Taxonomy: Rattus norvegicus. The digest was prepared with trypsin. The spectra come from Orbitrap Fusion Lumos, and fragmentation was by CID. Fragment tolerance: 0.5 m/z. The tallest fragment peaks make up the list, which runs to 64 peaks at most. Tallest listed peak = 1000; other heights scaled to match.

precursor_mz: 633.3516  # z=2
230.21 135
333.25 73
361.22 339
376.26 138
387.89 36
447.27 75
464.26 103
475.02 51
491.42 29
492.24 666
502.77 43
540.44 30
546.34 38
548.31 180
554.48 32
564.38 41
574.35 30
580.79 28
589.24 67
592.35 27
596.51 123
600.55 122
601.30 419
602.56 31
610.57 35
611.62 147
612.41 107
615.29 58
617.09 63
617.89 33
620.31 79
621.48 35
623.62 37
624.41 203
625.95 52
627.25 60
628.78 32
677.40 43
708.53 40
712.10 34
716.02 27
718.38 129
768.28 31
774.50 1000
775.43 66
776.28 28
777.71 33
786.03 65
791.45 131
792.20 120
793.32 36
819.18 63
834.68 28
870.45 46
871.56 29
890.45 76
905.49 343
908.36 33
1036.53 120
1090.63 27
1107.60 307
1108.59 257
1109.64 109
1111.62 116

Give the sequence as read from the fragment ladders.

Since the precursor at m/z 633.3516 has charge 2+, its neutral mass is 1264.689 Da.

y ladder (C-terminus first), start = water + proton (19.018):
y1 376.26: +357.24 = K(+229.16)
y2 447.27: +71.01 = A
y3 548.31: +101.04 = T
y4 677.40: +129.09 = E
y5 774.50: +97.10 = P
y6 905.49: +130.99 = M
MH+ - last y ion: 360.21 = M with the terminal +229.16

From a start of one proton (1.007), the b ions read from the N-terminal end:
b1 361.22: +360.21 = M with the terminal +229.16
b2 492.24: +131.02 = M
b3 589.24: +97.00 = P
b4 718.38: +129.14 = E
b6 890.45: +172.07 = tentatively A + T, or D + G, order unknown
From the final b ion to the whole peptide (MH+ minus water): 357.24 = K(+229.16)

Result: [TMT6plex]-MMPETAK[TMT6plex], 1264.693 Da (calculated).

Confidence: confident, 99%
Interpreted peaks:
| m/z | ion |
|---|---|
| 333.25 | a1 |
| 361.22 | b1 |
| 376.26 | y1 |
| 447.27 | y2 |
| 464.26 | a2 |
| 492.24 | b2 |
| 548.31 | y3 |
| 589.24 | b3 |
| 624.41 | p-H2O++ |
| 677.40 | y4 |
| 718.38 | b4 |
| 774.50 | y5 |
| 775.43 | y5 13C |
| 791.45 | a5 |
| 890.45 | b6 |
| 905.49 | y6 |